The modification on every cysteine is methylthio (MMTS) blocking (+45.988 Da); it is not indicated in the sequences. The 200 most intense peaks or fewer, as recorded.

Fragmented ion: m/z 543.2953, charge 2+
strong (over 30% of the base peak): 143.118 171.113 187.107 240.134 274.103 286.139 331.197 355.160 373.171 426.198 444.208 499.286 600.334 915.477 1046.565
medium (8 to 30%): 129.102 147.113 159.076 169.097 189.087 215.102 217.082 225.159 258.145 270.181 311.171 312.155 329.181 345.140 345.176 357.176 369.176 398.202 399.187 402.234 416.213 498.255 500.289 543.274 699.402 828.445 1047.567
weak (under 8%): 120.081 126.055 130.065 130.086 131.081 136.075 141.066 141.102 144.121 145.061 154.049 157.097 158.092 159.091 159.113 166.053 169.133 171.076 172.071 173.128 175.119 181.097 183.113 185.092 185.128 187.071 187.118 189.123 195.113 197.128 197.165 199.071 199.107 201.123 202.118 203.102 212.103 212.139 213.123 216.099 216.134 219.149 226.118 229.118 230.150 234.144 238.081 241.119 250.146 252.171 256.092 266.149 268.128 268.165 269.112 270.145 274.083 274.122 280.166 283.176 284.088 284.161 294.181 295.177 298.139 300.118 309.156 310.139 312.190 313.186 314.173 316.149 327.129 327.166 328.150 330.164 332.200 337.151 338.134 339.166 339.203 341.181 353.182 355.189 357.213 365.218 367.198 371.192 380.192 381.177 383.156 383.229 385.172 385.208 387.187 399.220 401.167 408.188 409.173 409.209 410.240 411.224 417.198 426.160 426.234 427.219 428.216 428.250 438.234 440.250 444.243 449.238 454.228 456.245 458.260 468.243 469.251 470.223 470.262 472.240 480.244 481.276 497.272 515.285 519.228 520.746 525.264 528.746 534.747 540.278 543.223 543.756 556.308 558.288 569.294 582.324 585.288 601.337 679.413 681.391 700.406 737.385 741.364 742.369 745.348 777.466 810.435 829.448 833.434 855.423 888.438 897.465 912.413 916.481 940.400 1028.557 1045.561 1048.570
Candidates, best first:
- GLSEVTPAPSK	0.99
Modifications: none
Monoisotopic mass: 1084.5764 Da
Error: -0.4 ppm
Share of listed intensity explained: 40%
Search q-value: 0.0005
Measured neutral mass: 1084.576 Da
Residues the ladder does not order: none
Peak identities:
m/z 147.113: y1
m/z 234.144: y2
m/z 331.197: y3
m/z 402.234: y4
m/z 499.286: y5
m/z 250.146: y5++
m/z 600.334: y6
m/z 699.402: y7
m/z 828.445: y8
m/z 915.477: y9
m/z 1028.557: y10
m/z 171.113: b2
m/z 258.145: b3
m/z 387.187: b4
m/z 129.102: y1-H2O
m/z 130.086: y1-NH3
m/z 216.134: y2-H2O
m/z 313.186: y3-H2O
m/z 314.173: y3-NH3
m/z 385.208: y4-NH3
m/z 481.276: y5-H2O
m/z 582.324: y6-H2O
m/z 681.391: y7-H2O
m/z 810.435: y8-H2O
m/z 897.465: y9-H2O
m/z 449.238: y9-H2O++
m/z 240.134: b3-H2O
m/z 369.176: b4-H2O
m/z 468.243: b5-H2O
m/z 569.294: b6-H2O
m/z 737.385: b8-H2O
m/z 143.118: a2
m/z 230.150: a3
m/z 266.149: int. PAP
m/z 270.145: int. TPA
m/z 298.139: int. SEV-H2O
m/z 312.155: int. LSE-H2O
m/z 316.149: int. SEV
m/z 330.164: int. LSE
m/z 353.182: int. PAPS
m/z 367.198: int. TPAP
m/z 417.198: int. SEVT
m/z 427.219: int. EVTP
m/z 144.121: a2 isotope
m/z 332.200: y3 isotope
m/z 500.289: y5 isotope
m/z 601.337: y6 isotope
m/z 700.406: y7 isotope
m/z 829.448: y8 isotope
m/z 916.481: y9 isotope

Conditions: Species: Marchantia polymorpha. Proteins were digested with trypsin. The mass spectrometer used was Orbitrap Exploris 480, with HCD as the fragmentation method.